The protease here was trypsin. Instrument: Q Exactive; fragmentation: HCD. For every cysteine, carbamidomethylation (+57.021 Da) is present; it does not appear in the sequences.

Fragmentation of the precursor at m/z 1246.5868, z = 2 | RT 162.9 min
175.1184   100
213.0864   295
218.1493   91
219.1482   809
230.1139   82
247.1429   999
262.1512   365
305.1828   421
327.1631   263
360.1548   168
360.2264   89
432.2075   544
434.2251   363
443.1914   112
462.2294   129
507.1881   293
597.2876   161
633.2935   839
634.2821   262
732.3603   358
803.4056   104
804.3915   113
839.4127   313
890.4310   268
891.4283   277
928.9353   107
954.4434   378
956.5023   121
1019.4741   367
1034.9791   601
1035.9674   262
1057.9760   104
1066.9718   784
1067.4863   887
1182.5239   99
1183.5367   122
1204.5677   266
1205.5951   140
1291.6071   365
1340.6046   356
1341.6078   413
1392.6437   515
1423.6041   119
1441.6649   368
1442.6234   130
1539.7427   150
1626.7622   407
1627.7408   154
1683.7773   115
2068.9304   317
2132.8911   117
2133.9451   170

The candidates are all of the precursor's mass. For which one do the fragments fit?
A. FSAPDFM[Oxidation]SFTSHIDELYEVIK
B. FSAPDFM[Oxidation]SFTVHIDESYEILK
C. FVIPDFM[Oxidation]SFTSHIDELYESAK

C, namely FVIPDFM[Oxidation]SFTSHIDELYESAK.

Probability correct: 99%
Annotated peaks: int PD = 213.0864, y2+ = 218.1493, a2+ = 219.1482, b2+ = 247.1429, y3+ = 305.1828, int PDF = 360.1548, b3+ = 360.2264, y4+ = 434.2251, int PDFM[Oxidation] = 507.1881, y5+ = 597.2876, y7+ = 839.4127, y8+ = 954.4434, y18-CH4SO++ = 1034.9791, y18-H2O++ = 1057.9760, y18++ = 1066.9718, b10-H2O+ = 1183.5367, y10+ = 1204.5677, y11+ = 1291.6071, y12+ = 1392.6437, y13+ = 1539.7427, y14+ = 1626.7622